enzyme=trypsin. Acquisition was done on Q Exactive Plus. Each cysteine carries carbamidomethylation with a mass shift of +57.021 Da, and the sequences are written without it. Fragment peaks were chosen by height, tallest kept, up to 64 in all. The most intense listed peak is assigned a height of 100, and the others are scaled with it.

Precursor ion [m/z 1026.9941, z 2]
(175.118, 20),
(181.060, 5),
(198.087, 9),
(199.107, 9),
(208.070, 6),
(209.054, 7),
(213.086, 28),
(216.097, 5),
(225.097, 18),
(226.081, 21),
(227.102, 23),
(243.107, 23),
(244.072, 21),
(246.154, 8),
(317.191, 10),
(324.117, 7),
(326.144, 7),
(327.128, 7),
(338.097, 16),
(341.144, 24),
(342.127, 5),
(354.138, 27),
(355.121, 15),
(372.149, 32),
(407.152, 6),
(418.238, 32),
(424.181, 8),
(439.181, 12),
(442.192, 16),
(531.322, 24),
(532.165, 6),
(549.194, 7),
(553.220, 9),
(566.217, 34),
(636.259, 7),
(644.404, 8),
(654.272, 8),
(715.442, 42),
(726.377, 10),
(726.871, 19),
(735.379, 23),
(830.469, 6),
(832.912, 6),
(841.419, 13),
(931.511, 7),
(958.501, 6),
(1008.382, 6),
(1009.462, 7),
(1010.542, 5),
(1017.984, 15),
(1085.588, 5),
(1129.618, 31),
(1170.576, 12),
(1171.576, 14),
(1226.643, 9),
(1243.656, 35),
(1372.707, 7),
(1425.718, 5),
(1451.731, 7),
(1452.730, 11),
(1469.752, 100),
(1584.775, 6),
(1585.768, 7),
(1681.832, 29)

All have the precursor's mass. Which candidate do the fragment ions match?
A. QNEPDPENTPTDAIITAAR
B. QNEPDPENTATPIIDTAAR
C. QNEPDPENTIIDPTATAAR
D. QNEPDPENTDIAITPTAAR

(A)
Totals of matched b and y ions: 19 for A, 14 for B, 14 for C and 14 for D.

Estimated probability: 99%
Marked peaks: 175.118 (y1), 246.154 (y2), 317.191 (y3), 418.238 (y4), 531.322 (y5), 644.404 (y6), 715.442 (y7), 830.469 (y8), 931.511 (y9), 1129.618 (y11), 1243.656 (y12), 1372.707 (y13), 1469.752 (y14), 735.379 (y14(2+)), 1584.775 (y15), 1681.832 (y16), 841.419 (y16(2+)), 243.107 (b2), 372.149 (b3), 1451.731 (y14-H2O), 1452.730 (y14-NH3), 726.377 (y14-H2O(2+)), 726.871 (y14-NH3(2+)), 832.912 (y16-NH3(2+)), 225.097 (b2-H2O), 226.081 (b2-NH3), 354.138 (b3-H2O), 355.121 (b3-NH3), 566.217 (b5-H2O), 1008.382 (b9-NH3), 1017.984 (precursor-H2O(2+)), 198.087 (int. NT-H2O), 199.107 (int. TP), 213.086 (int. PD), 216.097 (int. NT), 227.102 (int. EP), 324.117 (int. EPD-H2O), 341.144 (int. NEP), 342.127 (int. EPD), 439.181 (int. EPDP), 442.192 (int. PENT), 553.220 (int. PDPEN), 654.272 (int. PDPENT), 1585.768 (y15 isotope)